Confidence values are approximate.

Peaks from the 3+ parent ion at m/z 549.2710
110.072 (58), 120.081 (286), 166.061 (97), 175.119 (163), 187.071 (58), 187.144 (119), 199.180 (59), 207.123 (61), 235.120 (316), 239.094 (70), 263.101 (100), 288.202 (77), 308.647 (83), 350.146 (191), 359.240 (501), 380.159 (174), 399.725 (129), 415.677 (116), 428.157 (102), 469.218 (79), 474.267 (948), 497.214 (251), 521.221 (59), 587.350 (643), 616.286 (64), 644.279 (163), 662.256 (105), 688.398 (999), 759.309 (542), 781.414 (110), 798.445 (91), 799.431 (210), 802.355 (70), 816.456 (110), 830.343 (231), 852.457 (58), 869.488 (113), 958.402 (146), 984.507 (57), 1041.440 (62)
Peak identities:
ion	m/z
y1	175.12
y2	288.20
y3	359.24
y4	474.27
y5	587.35
y6	688.40
y7	816.46
b2	235.12
b3	350.15
b4	497.21
b5	644.28
b6	759.31
b6^2	380.16
b7	830.34
b7^2	415.68
b8	958.40
y7-H2O	798.45
y7-NH3	799.43
y7-H2O^2	399.73
y8-H2O	869.49
y9-H2O	984.51
b9-H2O	1041.44
b9-H2O^2	521.22
a2	207.12
a4	469.22
a5	616.29
a7	802.36
internal-DA	187.07
internal-DF	263.10
immonium H	110.07
immonium F	120.08
What it could be: {"PHDFFDAQTLDAIR": 0.99}
Formula: C74H108N20O23; Precursor error: +0.9 ppm; Explained intensity: 90%; Source protein: Zinc finger protein AEBP2 (AEBP2, Q6ZN18); Position in protein: 394-407; Protein's organism: Homo sapiens; Measured neutral mass: 1644.791 Da; Order not shown by the fragments: P1-H2

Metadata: Biological source: Homo sapiens. Protein digestion was performed with trypsin. Tandem mass spectra were obtained by HCD.